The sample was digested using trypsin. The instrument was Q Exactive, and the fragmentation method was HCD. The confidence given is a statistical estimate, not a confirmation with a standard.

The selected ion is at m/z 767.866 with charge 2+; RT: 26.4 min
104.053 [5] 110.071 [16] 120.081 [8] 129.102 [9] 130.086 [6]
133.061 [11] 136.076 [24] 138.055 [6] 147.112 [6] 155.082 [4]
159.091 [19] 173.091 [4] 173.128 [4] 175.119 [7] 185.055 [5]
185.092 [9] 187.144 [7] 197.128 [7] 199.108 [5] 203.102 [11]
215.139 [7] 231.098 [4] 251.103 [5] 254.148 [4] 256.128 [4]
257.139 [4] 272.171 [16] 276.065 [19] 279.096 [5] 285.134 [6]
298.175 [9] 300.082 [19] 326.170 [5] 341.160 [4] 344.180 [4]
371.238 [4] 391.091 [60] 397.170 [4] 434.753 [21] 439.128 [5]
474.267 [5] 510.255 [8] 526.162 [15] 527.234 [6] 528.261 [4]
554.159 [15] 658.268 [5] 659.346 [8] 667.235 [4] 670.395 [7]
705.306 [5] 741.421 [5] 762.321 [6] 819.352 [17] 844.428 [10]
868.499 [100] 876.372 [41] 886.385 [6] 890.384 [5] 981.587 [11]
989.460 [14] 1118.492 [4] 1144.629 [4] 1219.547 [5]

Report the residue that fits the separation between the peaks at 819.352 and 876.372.
For a gap of 57.020, the match is glycine (G), with residue mass 57.021.

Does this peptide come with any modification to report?
None.

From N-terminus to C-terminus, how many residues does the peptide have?
Residues: 18.

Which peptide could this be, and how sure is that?
TTITELGGGGGGGGGGMR
ID confidence: 0.99

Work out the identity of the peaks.
104.053 -> immonium M, 175.119 -> y1+, 185.092 -> b2-H2O+, 203.102 -> b2+, 298.175 -> b3-H2O+, 528.261 -> b5-H2O+, 705.306 -> y9+, 762.321 -> y10+, 819.352 -> y11+, 876.372 -> y12+, 989.460 -> y13+, 1118.492 -> y14+, 1219.547 -> y15+

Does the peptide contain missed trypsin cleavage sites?
No missed sites.

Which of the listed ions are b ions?
b2.

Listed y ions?
y1, y9, y10, y11, y12, y13, y14 and y15.